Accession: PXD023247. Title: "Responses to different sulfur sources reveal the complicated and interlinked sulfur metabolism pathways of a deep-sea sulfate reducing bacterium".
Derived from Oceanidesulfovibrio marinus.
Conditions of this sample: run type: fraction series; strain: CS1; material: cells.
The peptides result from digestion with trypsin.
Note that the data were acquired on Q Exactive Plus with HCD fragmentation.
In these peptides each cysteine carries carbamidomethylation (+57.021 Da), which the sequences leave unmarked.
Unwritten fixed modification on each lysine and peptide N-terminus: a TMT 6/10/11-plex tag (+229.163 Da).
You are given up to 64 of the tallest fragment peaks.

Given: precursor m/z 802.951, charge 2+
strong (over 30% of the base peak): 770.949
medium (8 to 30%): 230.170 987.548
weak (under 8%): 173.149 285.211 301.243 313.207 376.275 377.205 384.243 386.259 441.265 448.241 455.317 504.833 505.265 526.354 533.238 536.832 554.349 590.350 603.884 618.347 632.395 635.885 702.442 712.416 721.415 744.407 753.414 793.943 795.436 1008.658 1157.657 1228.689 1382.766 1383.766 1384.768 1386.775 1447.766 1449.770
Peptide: M(+15.99)AGLPKPTGCV (confidence 99%)
Modifications: oxidation on M1 | Chemical formula: C64[13C]8H123N15[15N]2O19S2 | Calculated mass: 1603.8832 Da | Explained intensity: 78% | Bond coverage: 7 of 10 | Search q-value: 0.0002 | Neutral mass: 1603.887 Da | Residues whose order the peaks leave open: P5-K6, P7-T8, G9-C10
Marked peaks: 533.24 y5 | 987.55 y7 | 1157.66 y9 | 1228.69 y10 | 377.21 b1 | 448.24 b2 | 505.27 b3 | 618.35 b4 | 536.83 b6^2+ | 635.89 b8^2+ | 744.41 b10^2+ | 384.24 b2-CH4SO | 441.27 b3-CH4SO | 554.35 b4-CH4SO | 1008.66 b6-CH4SO | 590.35 a4 | 770.95 precursor-CH4SO^2+ | 793.94 precursor-H2O^2+ | 230.17 tag ion